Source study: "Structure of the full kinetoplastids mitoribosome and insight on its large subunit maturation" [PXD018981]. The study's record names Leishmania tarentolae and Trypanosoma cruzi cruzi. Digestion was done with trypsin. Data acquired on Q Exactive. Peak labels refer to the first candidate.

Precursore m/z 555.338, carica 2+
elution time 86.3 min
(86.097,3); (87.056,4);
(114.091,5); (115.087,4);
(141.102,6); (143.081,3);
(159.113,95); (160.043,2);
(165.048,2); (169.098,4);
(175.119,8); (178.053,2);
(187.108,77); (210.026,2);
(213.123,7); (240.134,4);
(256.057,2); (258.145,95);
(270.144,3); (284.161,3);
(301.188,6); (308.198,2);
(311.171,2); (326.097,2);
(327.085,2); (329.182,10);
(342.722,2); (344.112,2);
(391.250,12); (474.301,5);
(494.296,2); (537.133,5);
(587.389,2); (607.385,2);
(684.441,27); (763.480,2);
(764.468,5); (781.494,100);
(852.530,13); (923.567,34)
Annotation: 86.097 [imm L/I], 115.087 [internal-AA-CO], 143.081 [internal-AA], 159.113 [a2], 169.098 [b2-H2O], 175.119 [y1], 187.108 [b2], 240.134 [b3-H2O], 258.145 [b3], 301.188 [a4], 308.198 [internal-PPI], 311.171 [b4-H2O], 329.182 [b4], 342.722 [y6++], 391.250 [y7++], 474.301 [y4], 494.296 [internal-PPISV], 587.389 [y5], 607.385 [internal-PPISVI], 684.441 [y6], 763.480 [y7-H2O], 764.468 [y7-NH3], 781.494 [y7], 852.530 [y8], 923.567 [y9]
Peptide: SVAAPPISVIR (prob. 99%)
PTMs: none
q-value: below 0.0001
Order taken from the database: S1-V2, S8-I10